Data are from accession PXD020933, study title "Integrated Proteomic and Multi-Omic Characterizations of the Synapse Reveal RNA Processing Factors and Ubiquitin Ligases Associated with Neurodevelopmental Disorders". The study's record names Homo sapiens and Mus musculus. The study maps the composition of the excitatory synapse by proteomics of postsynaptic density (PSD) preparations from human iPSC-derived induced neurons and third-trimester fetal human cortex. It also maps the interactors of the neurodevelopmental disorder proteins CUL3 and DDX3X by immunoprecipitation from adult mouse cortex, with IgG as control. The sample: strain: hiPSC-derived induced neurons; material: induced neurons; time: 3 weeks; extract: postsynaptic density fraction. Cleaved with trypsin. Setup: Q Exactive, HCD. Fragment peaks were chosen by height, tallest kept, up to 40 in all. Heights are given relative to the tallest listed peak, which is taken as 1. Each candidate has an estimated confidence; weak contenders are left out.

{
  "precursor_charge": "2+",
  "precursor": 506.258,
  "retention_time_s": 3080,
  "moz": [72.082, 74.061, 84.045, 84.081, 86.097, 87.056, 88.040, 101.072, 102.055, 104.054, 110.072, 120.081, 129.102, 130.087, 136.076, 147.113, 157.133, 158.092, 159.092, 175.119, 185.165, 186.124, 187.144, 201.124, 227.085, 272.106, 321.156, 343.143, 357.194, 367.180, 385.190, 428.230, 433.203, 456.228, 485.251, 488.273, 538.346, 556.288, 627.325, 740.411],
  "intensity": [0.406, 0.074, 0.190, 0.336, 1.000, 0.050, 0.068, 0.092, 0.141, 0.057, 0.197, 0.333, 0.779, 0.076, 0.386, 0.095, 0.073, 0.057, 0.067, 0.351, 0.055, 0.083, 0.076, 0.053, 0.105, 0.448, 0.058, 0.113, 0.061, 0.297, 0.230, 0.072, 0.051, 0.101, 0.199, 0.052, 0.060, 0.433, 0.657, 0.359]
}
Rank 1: C(+39.99)KLAAFYR
Posterior probability: 0.75
Close rivals: other (confidence 0.25)
Neutral mass: 1010.501 Da
Annotated peaks: imm. K-NH3 84.08, imm. L/I 86.10, imm. F 120.08, imm. Y 136.08, y1-NH3 158.09, y1 175.12, b2 272.11, y2-NH3 321.16, a3 357.19, b3-H2O 367.18, b3 385.19, a4 428.23, b4 456.23, y3 485.25, y4 556.29, y5 627.33, y6 740.41